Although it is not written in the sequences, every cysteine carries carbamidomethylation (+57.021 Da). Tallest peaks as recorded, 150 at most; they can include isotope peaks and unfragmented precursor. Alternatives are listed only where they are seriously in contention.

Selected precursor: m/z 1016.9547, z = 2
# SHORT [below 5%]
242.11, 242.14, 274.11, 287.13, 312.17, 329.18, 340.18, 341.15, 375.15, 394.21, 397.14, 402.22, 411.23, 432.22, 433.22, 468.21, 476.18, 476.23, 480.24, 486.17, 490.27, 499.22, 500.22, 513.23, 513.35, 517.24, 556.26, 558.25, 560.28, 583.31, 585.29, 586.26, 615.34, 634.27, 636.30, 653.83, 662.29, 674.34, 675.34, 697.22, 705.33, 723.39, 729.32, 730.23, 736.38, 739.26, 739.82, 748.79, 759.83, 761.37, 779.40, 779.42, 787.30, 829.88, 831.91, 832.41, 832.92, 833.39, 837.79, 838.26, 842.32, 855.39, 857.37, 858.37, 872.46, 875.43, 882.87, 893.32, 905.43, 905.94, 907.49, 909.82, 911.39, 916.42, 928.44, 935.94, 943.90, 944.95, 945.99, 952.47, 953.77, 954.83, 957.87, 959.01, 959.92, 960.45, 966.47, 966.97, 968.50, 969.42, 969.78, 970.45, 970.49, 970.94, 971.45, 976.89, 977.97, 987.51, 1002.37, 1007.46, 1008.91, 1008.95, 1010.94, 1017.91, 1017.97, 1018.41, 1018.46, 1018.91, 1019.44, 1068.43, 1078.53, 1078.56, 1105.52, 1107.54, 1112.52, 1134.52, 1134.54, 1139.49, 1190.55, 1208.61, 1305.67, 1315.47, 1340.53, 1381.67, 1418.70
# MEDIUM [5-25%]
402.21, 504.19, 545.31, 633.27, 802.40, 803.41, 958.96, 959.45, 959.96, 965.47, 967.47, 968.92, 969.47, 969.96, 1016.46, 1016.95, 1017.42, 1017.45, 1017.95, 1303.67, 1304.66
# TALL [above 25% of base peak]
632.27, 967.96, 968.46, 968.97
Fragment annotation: 432.22: y3, 545.31: y4, 674.34: y5, 802.40: y6, 965.47: y7, 1078.56: y8, 1303.67: y10, 1418.70: y11, 730.23: b6, 1068.43: b9, 287.13: y2-NH3, 274.11: b3-H3PO4, 402.21: b4-H3PO4, 517.24: b5-H3PO4, 632.27: b6-H3PO4, 729.32: b7-H3PO4, 857.37: b8-H3PO4, 967.96: precursor-H3PO4^2, 1016.95: precursor^2, 341.15: internal-DPQ, 633.27: b6-H3PO4 M+1, 634.27: b6-H3PO4 M+2, 675.34: y5 M+1, 803.41: y6 M+1, 858.37: b8-H3PO4 M+1, 968.46: precursor-H3PO4^2 M+1, 968.97: precursor-H3PO4^2 M+2, 969.47: precursor-H3PO4^2 M+3, 1017.45: precursor^2 M+1, 1017.95: precursor^2 M+2, 1304.66: y10 M+1, 1305.67: y10 M+2
Best match: GS[Phospho]FKDDPQLYQEIQER
Estimated confidence: almost certain
PTMs: phosphorylation on S2 | Molecular formula: C85H130N23O33P | Calculated mass: 2031.8939 Da | Precursor error: +0.5 ppm | Matched intensity: 61% | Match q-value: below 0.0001 | Protein match: Rho guanine nucleotide exchange factor 16 (ARHGEF16, Q5VV41)

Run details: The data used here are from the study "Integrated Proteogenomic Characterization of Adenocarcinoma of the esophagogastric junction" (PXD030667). Material from Homo sapiens was analysed. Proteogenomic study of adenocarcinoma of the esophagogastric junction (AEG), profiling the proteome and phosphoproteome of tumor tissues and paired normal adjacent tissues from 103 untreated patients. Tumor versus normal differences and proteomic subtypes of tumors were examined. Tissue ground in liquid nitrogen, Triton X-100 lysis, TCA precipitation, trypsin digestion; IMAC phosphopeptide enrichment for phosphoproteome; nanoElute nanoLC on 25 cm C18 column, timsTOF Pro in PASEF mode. The proteins had been digested by trypsin.